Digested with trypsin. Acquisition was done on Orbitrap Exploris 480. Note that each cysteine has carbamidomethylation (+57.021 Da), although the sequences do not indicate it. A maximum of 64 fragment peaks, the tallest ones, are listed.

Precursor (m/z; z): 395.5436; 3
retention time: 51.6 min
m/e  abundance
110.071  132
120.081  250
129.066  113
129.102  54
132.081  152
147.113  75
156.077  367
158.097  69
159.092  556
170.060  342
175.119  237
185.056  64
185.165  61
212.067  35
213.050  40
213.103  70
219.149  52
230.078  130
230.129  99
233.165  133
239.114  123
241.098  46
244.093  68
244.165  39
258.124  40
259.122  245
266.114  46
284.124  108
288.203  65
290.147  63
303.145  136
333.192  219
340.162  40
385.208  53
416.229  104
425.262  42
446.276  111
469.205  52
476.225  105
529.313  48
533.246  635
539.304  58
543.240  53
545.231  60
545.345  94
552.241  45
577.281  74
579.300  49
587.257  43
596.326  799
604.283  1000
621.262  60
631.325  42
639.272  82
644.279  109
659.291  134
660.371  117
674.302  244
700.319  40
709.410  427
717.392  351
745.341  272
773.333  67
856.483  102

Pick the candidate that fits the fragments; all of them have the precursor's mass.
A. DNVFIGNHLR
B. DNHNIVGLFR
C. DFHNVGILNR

DNVFIGNHLR (A). Number of matched b and y ions: 8 for A, 3 for B and 1 for C.

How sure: 0.99
Explained peaks:
- 596.326: y5
- 709.410: y6
- 120.081: imm. F
- 175.119: y1
- 110.071: imm. H
- 230.078: b2
- 856.483: y7
- 288.203: y2
- 539.304: y4
- 579.300: y5-NH3
- 425.262: y3
- 213.050: b2-NH3
- 212.067: b2-H2O